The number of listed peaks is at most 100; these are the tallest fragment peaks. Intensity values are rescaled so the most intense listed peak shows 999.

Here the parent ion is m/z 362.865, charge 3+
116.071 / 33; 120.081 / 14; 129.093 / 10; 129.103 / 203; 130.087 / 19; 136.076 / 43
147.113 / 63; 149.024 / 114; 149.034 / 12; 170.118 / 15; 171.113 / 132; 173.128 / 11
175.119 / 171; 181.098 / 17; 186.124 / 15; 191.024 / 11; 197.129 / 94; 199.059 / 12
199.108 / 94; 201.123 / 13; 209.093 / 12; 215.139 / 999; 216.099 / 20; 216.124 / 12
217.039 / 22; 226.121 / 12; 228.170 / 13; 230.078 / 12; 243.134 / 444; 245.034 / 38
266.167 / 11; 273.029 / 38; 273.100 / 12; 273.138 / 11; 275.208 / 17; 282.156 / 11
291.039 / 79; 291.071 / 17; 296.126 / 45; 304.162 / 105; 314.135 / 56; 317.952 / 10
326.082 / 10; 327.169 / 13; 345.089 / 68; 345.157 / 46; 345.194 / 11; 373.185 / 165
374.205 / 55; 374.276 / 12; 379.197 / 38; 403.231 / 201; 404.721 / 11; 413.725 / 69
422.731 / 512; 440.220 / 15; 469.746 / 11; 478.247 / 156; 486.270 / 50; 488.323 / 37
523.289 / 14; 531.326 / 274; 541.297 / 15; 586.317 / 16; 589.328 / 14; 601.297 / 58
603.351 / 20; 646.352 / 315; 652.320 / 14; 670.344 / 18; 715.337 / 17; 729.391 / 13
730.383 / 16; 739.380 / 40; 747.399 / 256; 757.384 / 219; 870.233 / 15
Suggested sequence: IEPTDKVER
Conf.: high
Elemental formula: C46H79N13O17 | Calculated mass: 1085.5717 Da | Explained intensity: 67% | Protein: Ubiquitin-like protein NEDD8 (NEDD8, Q15843) | Location: 17-25 | Taxon: Homo sapiens | Observed mass: 1085.573 Da
Peak assignments: int PT-CO = 171.113 | y1+ = 175.119 | int PT-H2O = 181.098 | int PT = 199.108 | a2+ = 215.139 | int KV = 228.170 | b2+ = 243.134 | y4++ = 266.167 | y7+++ = 282.156 | int PTD-H2O = 296.126 | y2+ = 304.162 | int PTD = 314.135 | y6++ = 374.205 | y3+ = 403.231 | y7-H2O++ = 413.725 | y7++ = 422.731 | y8-H2O++ = 478.247 | y4+ = 531.326 | int PTDKV = 541.297 | y5+ = 646.352 | int PTDKVE = 670.344 | y6-H2O+ = 729.391 | y6+ = 747.399

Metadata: Species: Homo sapiens. Fragmented by HCD.